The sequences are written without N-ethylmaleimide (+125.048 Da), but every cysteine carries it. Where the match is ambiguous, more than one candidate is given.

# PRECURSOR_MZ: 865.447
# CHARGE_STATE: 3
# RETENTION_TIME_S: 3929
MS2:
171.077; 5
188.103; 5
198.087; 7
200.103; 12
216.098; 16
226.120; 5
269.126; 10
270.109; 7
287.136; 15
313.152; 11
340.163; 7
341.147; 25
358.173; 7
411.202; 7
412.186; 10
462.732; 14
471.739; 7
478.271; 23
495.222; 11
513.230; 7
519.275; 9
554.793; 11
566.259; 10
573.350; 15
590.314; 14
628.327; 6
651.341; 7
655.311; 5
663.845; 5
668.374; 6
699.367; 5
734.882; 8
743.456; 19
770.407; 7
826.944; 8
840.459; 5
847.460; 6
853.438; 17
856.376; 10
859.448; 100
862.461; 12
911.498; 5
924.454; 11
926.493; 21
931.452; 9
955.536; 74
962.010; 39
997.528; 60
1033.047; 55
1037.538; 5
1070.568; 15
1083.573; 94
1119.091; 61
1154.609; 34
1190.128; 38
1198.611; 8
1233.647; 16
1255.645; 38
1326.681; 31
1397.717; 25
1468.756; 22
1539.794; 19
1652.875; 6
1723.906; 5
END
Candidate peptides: {"QSAAATAAAQALAAAAGQDPDAVGVNRK": 0.99}
Modified residues: none | Molecular formula: C107H180N36O39 | Calculated mass: 2593.3208 Da | Matched intensity: 86% | Protein match: IPT/TIG domain-containing protein (FGENESH: predicted gene_11.227, A0A0K3CN29) | Protein's organism: Rhodotorula toruloides | Precursor neutral mass: 2593.319 Da | Order not fixed by the main ion series: G17-Q18, P20-D21, A22-V23, G24-K28
Peak assignments:
a2 188.103
b2-H2O 198.087
int. AQ 200.103
b2 216.098
b3-H2O 269.126
b3-NH3 270.109
b3 287.136
b4-H2O 340.163
b4-NH3 341.147
b4 358.173
b5-H2O 411.202
b5-NH3 412.186
y9 2+ 478.271
b6-NH3 513.230
y5 573.350
y12 2+ 628.327
b8-NH3 655.311
y13 2+ 663.845
y14 2+ 699.367
y15 2+ 734.882
y7 743.456
y16 2+ 770.407
y17 2+ 826.944
p-H2O 3+ 859.448
y18 2+ 862.461
b11-H2O 924.454
y19 2+ 926.493
y9 955.536
y20 2+ 962.010
y21 2+ 997.528
y22 2+ 1033.047
b12-H2O 1037.538
y10 1070.568
y23 2+ 1083.573
y24 2+ 1119.091
y25 2+ 1154.609
y26 2+ 1190.128
y27 2+ 1233.647
y12 1255.645
y13 1326.681
y14 1397.717
y15 1468.756
y16 1539.794
y17 1652.875
y18 1723.906

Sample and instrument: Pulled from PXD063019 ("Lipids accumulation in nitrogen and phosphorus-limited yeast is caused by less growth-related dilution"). The study's record names Yarrowia lipolytica and Rhodotorula toruloides. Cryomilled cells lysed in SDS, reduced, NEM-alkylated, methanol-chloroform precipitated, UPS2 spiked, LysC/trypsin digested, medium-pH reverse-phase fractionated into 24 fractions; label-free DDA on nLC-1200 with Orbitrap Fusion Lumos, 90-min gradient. Sample details: strain: IFO0880; material: cells; method: label-free data-dependent acquisition, Orbitrap Fusion Lumos. enzyme=trypsin. Fragmentation mode: HCD.